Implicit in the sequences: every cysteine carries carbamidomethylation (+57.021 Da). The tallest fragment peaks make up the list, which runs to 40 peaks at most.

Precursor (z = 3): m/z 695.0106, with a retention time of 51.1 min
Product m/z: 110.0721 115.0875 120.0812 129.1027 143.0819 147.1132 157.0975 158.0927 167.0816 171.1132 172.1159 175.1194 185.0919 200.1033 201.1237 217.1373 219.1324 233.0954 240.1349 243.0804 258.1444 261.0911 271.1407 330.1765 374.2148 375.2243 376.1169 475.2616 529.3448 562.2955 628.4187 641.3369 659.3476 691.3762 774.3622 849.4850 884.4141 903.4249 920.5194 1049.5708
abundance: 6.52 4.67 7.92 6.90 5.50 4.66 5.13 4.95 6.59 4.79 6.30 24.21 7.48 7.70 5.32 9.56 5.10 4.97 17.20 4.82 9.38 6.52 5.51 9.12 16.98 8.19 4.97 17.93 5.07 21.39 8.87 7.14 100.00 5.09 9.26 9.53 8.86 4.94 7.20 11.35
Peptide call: GSILLEHVAEMEDPSTGAAR
How sure: 99%
Alternatives: nothing close
Calculated mass: 2082.0052 Da; Intensity explained: 79%; Measured neutral mass: 2082.010 Da; Residues whose order the peaks leave open: G1-I3, L4-V8, E12-D13, G17-A19
Marked peaks: 659.3476: y7; 175.1194: y1; 562.2955: y6; 475.2616: y5; 240.1349: b3-H2O; 374.2148: y4; 1049.5708: b10; 849.4850: b8; 258.1444: b3; 330.1765: y7 2+; 200.1033: int(GAA); 185.0919: int(PS); 920.5194: b9; 641.3369: y7-H2O; 167.0816: int(PS-H2O); 110.0721: imm H; 261.0911: int(EM); 143.0819: int(AA); 201.1237: int(SI); 157.0975: int(PS-CO); 376.1169: int(MED); 233.0954: int(EM-CO); 158.0927: y1-NH3; 903.4249: y9; 243.0804: int(EM-H2O); 171.1132: int(VA); 115.0875: int(AA-CO)

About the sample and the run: The sample is from Homo sapiens. Method used for fragmentation: HCD.